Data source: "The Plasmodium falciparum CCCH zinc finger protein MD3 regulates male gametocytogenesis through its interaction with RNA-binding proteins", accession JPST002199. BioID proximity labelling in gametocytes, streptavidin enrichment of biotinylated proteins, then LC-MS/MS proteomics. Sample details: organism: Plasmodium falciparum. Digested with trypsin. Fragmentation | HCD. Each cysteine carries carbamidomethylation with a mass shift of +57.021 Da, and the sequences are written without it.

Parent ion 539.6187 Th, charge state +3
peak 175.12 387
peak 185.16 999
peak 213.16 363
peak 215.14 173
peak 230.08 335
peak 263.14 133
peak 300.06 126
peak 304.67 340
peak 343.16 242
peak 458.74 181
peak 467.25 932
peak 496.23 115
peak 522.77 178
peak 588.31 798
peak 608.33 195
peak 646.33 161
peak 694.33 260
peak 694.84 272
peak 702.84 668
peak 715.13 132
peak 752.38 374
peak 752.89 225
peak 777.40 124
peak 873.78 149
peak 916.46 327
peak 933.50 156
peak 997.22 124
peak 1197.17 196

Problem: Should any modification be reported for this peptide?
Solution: Nope.

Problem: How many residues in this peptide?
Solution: 13 residues in total.

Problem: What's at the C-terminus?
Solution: Residue: arginine (R).

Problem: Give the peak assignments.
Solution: y1 (175.12) | y4 (608.33) | y4(2+) (304.67) | y7 (933.50) | y7(2+) (467.25) | y9(2+) (588.31) | y11(2+) (702.84) | y12(2+) (752.38) | b2 (213.16) | y7-17 (916.46) | y7-17(2+) (458.74) | y8-18(2+) (522.77) | y11-17(2+) (694.33) | a2 (185.16) | internal-ND (230.08) | internal-NDL (343.16)

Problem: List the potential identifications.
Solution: IVNDLEPLDNYRR, 0.99

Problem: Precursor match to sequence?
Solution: The computed m/z is 539.6179; the error is therefore +1.5 ppm.